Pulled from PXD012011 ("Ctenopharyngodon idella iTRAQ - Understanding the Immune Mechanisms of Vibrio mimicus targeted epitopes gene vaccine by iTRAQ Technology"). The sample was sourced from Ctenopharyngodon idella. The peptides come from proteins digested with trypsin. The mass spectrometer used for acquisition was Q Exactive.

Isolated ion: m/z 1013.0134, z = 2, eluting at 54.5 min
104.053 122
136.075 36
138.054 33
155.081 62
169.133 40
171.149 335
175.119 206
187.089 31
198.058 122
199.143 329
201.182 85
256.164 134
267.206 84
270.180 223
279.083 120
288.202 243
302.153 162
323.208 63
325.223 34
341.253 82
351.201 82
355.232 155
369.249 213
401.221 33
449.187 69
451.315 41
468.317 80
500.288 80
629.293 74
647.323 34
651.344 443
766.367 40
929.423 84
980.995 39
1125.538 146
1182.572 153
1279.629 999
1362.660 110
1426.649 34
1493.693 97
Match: VVVGLMM(ox)PGPVYDAYELR 0.90; alternatively VVVGLM(ox)MPGPVYDAYELR 0.05
Localization is not certain.
Modified residues: oxidation on M7; Molecular formula: C92H145N21O26S2; Share of listed intensity explained: 86%; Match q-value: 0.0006; Order not shown by the fragments: V3-G4, P10-V11, A14-E16
Peak annotations, assuming the first: 104.053 [imm. M] | 136.075 [imm. Y] | 155.081 [int PG] | 171.149 [a2] | 175.119 [y1] | 199.143 [b2] | 256.164 [int VVG] | 270.180 [int VGL] | 279.083 [int MM(ox)] | 288.202 [y2] | 302.153 [int GLM] | 351.201 [int PGPV] | 355.232 [b4] | 369.249 [int VVGL] | 401.221 [int VGLM] | 449.187 [int GLMM(ox)] | 468.317 [b5] | 629.293 [int PGPVYD] | 651.344 [y5] | 766.367 [y6] | 929.423 [y7] | 1125.538 [y9] | 1182.572 [y10] | 1279.629 [y11] | 1362.660 [y12-CH4SO] | 1426.649 [y12] | 1493.693 [y13-CH4SO]